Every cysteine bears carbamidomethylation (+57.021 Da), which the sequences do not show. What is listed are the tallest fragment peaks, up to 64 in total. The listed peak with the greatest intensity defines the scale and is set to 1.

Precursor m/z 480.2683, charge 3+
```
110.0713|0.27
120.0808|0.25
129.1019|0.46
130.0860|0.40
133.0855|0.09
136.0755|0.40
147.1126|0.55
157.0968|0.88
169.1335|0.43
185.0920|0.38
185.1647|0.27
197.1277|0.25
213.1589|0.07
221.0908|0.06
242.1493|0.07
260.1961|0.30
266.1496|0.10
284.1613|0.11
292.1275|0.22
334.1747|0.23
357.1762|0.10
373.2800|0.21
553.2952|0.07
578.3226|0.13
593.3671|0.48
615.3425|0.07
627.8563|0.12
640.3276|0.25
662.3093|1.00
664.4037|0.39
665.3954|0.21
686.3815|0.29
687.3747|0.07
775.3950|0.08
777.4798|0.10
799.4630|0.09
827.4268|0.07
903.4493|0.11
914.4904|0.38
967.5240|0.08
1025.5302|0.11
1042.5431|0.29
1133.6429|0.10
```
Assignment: SPVLQDIAGYLLK, carrying a sodium ion in place of a proton (+21.982 Da) at an undetermined site
How sure: probable
Fragment annotation: y1 (147.1126); y2 (260.1961); y3 (373.2800); y5 (593.3671); y6 (664.4037); y7 (777.4798); y8 (914.4904); y9 (1042.5431); y10(2+) (578.3226); y11(2+) (627.8563); b2 (185.0920); b3 (284.1613); b6 (662.3093); b7 (775.3950); b9 (903.4493); y1-H2O (129.1019); y1-NH3 (130.0860); y9-NH3 (1025.5302); b3-H2O (266.1496); a2 (157.0968); int PV-CO (169.1335); int VL-CO (185.1647); int PV (197.1277); int VL (213.1589); int GY (221.0908); int LQ (242.1493); int AGY (292.1275); int GYL (334.1747); Imm-Y (136.0755)

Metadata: The sample was digested using trypsin. For these measurements the instrument was Q Exactive Plus.